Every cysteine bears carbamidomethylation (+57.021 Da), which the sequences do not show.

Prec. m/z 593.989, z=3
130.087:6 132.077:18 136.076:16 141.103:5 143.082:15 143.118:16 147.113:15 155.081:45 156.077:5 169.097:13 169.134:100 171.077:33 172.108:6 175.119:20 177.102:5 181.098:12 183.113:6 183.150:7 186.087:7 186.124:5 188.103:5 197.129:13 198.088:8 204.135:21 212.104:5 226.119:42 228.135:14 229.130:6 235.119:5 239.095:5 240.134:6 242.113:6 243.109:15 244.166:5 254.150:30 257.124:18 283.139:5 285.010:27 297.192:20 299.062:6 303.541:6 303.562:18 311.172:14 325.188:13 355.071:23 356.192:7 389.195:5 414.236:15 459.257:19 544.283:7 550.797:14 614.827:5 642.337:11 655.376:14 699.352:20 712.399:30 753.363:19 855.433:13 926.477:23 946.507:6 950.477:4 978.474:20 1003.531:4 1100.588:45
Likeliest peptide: AGPVGAVGAPGPHGPVGPTGK (confidence 0.98)
Mods: none | Calculated monoisotopic mass: 1778.9428 Da | Bonds covered: 11 of 20 | Protein match: Collagen type I alpha 2 chain (COL1A2, F6RTI8) | Protein positions: 952-972 | Species: Equus caballus | Neutral mass: 1778.945 Da
Marked peaks: 147.11 (y1) | 204.14 (y2) | 459.26 (y5) | 655.38 (y7) | 712.40 (y8) | 946.51 (y10) | 1003.53 (y11) | 1100.59 (y12) | 550.80 (y12 2+) | 614.83 (y14 2+) | 226.12 (b3) | 325.19 (b4) | 130.09 (y1-NH3) | 186.12 (y2-H2O) | 297.19 (a4) | 228.14 (int. VGA) | 254.15 (int. GPV) | 283.14 (int. GAPG) | 311.17 (int. GPVG) | 389.20 (int. PGPH)

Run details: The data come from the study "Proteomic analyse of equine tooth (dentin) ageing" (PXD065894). Organism of origin: Equus caballus. Conditions of this sample: material: dentin. The digestion used trypsin. Mass spectrometer: Q Exactive HF.